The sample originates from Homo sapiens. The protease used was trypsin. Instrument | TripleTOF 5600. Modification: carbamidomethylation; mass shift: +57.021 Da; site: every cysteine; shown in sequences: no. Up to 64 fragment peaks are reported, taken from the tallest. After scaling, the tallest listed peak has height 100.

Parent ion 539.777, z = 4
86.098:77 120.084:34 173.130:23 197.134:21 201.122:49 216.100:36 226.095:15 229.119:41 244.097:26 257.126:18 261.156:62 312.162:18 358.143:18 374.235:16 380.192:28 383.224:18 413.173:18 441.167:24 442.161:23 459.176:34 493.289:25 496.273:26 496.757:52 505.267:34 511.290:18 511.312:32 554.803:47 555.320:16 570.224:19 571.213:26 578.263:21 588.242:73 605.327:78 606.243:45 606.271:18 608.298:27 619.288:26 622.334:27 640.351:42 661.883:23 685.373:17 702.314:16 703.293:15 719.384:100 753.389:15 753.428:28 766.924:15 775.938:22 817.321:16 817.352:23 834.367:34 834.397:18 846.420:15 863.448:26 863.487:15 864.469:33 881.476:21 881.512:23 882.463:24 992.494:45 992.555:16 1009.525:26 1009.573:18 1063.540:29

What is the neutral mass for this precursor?
2155.079 Da. Working: subtract the proton mass 1.00728 from the m/z, then multiply by 4.

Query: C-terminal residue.
K = lysine.

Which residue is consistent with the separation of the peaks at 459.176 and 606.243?
Difference 147.067, in line with phenylalanine (F) (residue mass 147.068).

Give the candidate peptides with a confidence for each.
NENTFLDLTVQQIEHLNK
Certainty: secure

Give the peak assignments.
{"y2": 261.156, "y3": 374.235, "y4": 511.290, "y5": 640.351, "y6": 753.428, "y7": 881.476, "y8": 1009.525, "y8 2+": 505.267, "y9 2+": 554.803, "y10 2+": 605.327, "y11 2+": 661.883, "y12 2+": 719.384, "y13 2+": 775.938, "b2": 244.097, "b4": 459.176, "b5": 606.243, "b7": 834.367, "y5-H2O": 622.334, "y5-NH3 2+": 312.162, "y7-H2O": 863.487, "y7-NH3": 864.469, "y8-NH3": 992.494, "y8-H2O 2+": 496.273, "y8-NH3 2+": 496.757, "y13-H2O 2+": 766.924, "b4-H2O": 441.167, "b4-NH3": 442.161, "b5-H2O": 588.242, "b6-NH3": 702.314, "b7-NH3": 817.321, "a2": 216.100, "TV internal": 201.122, "IEH internal": 380.192, "immonium L/I": 86.098, "immonium F": 120.084}

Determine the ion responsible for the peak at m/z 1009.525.
m/z 1009.525 represents y8, namely the last 8 residues (QQIEHLNK), charge 1+.